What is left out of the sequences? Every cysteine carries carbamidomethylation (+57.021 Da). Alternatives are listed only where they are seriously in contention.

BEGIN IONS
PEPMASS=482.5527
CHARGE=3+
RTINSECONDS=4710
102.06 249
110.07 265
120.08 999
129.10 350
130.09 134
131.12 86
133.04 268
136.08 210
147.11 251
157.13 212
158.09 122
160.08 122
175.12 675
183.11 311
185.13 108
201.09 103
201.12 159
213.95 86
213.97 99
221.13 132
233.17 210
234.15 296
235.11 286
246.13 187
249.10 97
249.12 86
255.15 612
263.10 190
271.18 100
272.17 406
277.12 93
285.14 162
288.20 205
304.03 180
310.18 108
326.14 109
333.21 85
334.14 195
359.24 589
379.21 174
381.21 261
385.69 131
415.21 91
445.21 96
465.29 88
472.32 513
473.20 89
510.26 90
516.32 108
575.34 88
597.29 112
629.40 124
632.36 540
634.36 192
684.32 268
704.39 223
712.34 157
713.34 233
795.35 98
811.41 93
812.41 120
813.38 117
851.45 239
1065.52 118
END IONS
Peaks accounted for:
147.11	y1
234.15	y2
381.21	y3
510.26	y4
597.29	y5
684.32	y6
129.10	y1-H2O
130.09	y1-NH3
795.35	y7-H2O
326.14	b3-H2O
473.20	b4-H2O
102.06	a1
201.12	a2
334.14	internal-DFA
120.08	imm(F)
Best candidate: EVDFAAESSEFSK - 0.99
PTMs: none; Precursor error: +0.3 ppm; Matched intensity: 27%; Bonds covered: 6 of 12; Protein match: Flagellin (flaA_1, A0AAI8MLL7); Taxon: Helicobacter cinaedi; Stretches of unproven order: E1-E7
Probably co-isolated: IQHFEGVCIAIR/3 at m/z 481.59, with y1 175.12, y2 288.20, y3 359.24, b3 379.21, y4 472.32, y5 632.36, b6 712.34, b7 811.41

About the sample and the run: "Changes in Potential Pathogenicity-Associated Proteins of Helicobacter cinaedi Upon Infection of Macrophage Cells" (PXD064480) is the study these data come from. The biological material was derived from Helicobacter cinaedi CCUG 18818 = ATCC BAA-847. Experimental condition: strain: ATCC BAA-847. The peptides result from digestion with trypsin. Data were collected on Q Exactive HF.